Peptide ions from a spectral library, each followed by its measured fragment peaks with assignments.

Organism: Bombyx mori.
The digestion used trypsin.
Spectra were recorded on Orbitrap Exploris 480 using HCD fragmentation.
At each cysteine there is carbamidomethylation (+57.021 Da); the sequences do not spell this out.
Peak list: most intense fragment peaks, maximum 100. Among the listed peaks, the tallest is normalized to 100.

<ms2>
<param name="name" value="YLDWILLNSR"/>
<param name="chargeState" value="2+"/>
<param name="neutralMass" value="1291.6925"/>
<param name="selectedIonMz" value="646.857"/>
<peak_mz>136.077 141.104 145.062 147.114 155.082 158.093 159.078 159.092 169.062 169.099 169.135 171.114 173.130 175.090 175.120 181.062 183.115 183.150 185.057 186.089 186.124 187.072 197.129 198.089 199.109 199.182 201.125 202.084 203.067 215.140 216.099 220.094 223.109 226.121 227.177 229.120 230.116 233.167 242.152 243.136 247.109 249.161 251.105 255.111 256.095 262.154 265.119 272.178 273.122 274.121 277.156 289.163 293.115 297.121 302.117 305.163 322.190 326.174 343.203 356.221 359.172 365.150 376.195 383.158 384.156 387.164 388.221 392.184 415.196 455.288 458.270 472.255 489.280 535.253 550.275 553.303 562.370 571.316 584.342 585.338 602.367 621.325 628.306 629.328 630.334 666.392 684.399 698.410 715.452 750.373 797.487 809.438 837.405 901.531 938.470 947.461 965.462 1016.559 1022.484 1129.646</peak_mz>
<ab>100 5 8 11 5 7 3 23 5 5 7 3 6 5 22 4 3 5 3 8 4 3 7 3 3 18 7 7 17 6 10 34 5 3 16 4 7 3 3 11 3 39 7 3 3 3 6 3 4 5 13 14 6 3 7 3 21 6 7 10 3 3 6 5 4 4 7 14 5 4 5 4 10 3 4 3 4 5 4 5 27 5 4 4 10 5 9 3 22 11 8 3 5 19 4 3 5 33 5 4</ab>
<ann>"Y immonium" "" "" "" "" "y1-NH3" "" "W immonium" "" "" "" "" "" "" "y1" "" "" "" "" "" "" "" "" "" "" "internal-IL-CO" "internal-LD-CO" "internal-NS" "" "" "" "" "" "" "internal-IL" "internal-LD" "" "" "" "" "" "a2" "" "" "" "y2" "" "" "" "internal-DW-CO" "b2" "" "" "" "internal-DW" "" "" "" "" "" "y3-NH3" "" "y3" "" "" "" "" "b3" "" "" "" "y4-NH3" "y4" "" "" "" "" "" "" "y5-NH3" "y5" "" "" "" "" "" "" "" "y6" "" "" "" "" "y7" "" "" "" "y8" "" "y9"</ann>
</ms2>
Conf.: 99%

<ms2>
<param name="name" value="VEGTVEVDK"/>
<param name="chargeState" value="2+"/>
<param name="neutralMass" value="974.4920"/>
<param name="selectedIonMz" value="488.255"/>
<peak_mz>102.056 107.050 110.072 112.087 113.072 115.087 116.071 120.082 128.108 129.067 129.103 130.087 136.077 143.082 147.045 147.114 153.067 155.083 157.135 158.094 159.077 173.130 175.120 183.114 185.130 195.089 195.114 199.182 200.141 201.087 201.125 202.088 211.109 215.141 226.120 228.136 229.119 240.136 242.187 243.137 244.131 245.079 246.182 247.084 247.109 248.113 258.148 260.199 262.141 270.113 271.177 273.176 275.104 276.108 286.144 288.121 288.205 323.174 326.137 328.693 341.182 351.169 359.197 359.267 360.093 361.210 369.179 376.117 377.120 387.191 417.249 418.998 458.268 468.249 470.302 472.242 486.253 490.254 498.225 516.231 545.347 589.323 597.292 630.287 674.390 690.373 729.384 747.392 858.428 876.436</peak_mz>
<ab>16 5 6 1 1 1 1 3 1 1 25 7 51 1 2 19 3 1 1 3 1 3 14 4 1 1 1 2 3 1 40 3 2 2 2 3 26 6 2 2 2 1 2 1 77 100 2 16 9 1 3 1 5 8 2 2 17 2 1 4 2 2 2 1 2 9 5 9 27 8 7 1 1 2 10 3 2 8 2 2 6 5 2 2 2 3 3 28 5 14</ab>
<ann>"E immonium" "" "" "" "" "" "" "" "" "" "y1-H2O" "y1-NH3" "" "" "" "y1" "" "" "" "" "" "" "" "" "" "" "" "" "" "" "a2" "" "b2-H2O" "" "" "" "b2" "" "" "" "y2-H2O" "" "" "" "" "" "a3" "" "y2" "internal-EGT-H2O" "" "" "" "" "b3" "internal-EGT" "" "" "" "" "" "" "a4" "" "" "y3" "b4-H2O" "" "" "b4" "" "" "" "b5-H2O" "" "y4-H2O" "" "y4" "" "" "" "y5" "b6-H2O" "" "" "y6" "y7-H2O" "y7" "y8-H2O" "y8"</ann>
</ms2>
Conf.: 99%

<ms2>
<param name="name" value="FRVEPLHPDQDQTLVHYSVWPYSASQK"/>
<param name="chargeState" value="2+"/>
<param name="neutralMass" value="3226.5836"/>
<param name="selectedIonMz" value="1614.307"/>
<peak_mz>287.152 304.178 348.158 362.205 419.195 433.243 504.297 520.276 532.291 634.287 652.299 683.341 714.434 742.429 762.383 763.378 780.393 851.495 879.489 948.466 949.460 957.497 966.475 1039.028 1065.542 1066.548 1073.539 1082.546 1091.570 1092.572 1118.578 1123.080 1124.060 1132.083 1152.575 1153.578 1203.120 1211.116 1225.118 1225.620 1315.642 1316.643 1334.659 1335.660 1341.678 1355.679 1390.192 1399.196 1425.710 1434.221 1434.713 1452.705 1453.703 1463.728 1469.225 1478.230 1533.255 1542.259 1550.761 1551.265 1585.298 1593.306 1597.301 1605.756 1605.851 1606.306 1616.762 1616.879 1676.869 1677.849 1747.942 1748.926 1775.946 1776.926 1778.891 1877.942 1893.974 1894.967 1912.985 1913.982 1915.966 2049.053 2076.051 2077.051 2121.037 2137.069 2138.059 2234.171 2235.153 2262.161 2263.153 2350.135 2406.226 2421.225 2422.230 2448.199 2449.219 2450.226 2488.187 2698.318</peak_mz>
<ab>6 5 4 10 3 7 4 16 29 4 4 4 4 10 6 7 100 6 39 4 5 5 39 5 6 6 5 5 37 41 3 6 4 7 16 19 4 4 9 17 10 15 25 37 4 8 8 5 7 3 12 15 24 4 7 6 6 19 4 27 4 5 4 4 3 54 8 8 4 7 5 9 11 24 6 6 5 12 5 15 4 5 4 11 6 4 11 3 10 5 16 14 3 10 18 5 25 43 3 8</ab>
<ann>"b2-NH3" "b2" "internal-PYS" "y3" "internal-PYSA" "y4" "a4" "y5" "b4" "internal-PYSASQ" "" "y6" "a6" "b6" "y7-H2O" "" "y7" "a7" "b7" "y8-H2O" "" "" "y8" "" "y9" "y9 13C" "" "" "b9" "b9 13C" "" "" "" "" "y10" "y10 13C" "" "" "" "" "y11" "b11-H2O" "b11" "b11 13C" "" "" "" "" "" "" "" "y12" "y12 13C" "" "" "" "" "" "" "" "" "" "" "" "" "" "" "" "" "" "" "" "" "" "" "" "y16" "b16-H2O" "b16" "" "" "" "b17" "" "" "" "" "" "" "b19" "" "" "" "" "" "" "" "" "" ""</ann>
</ms2>
Conf.: 99%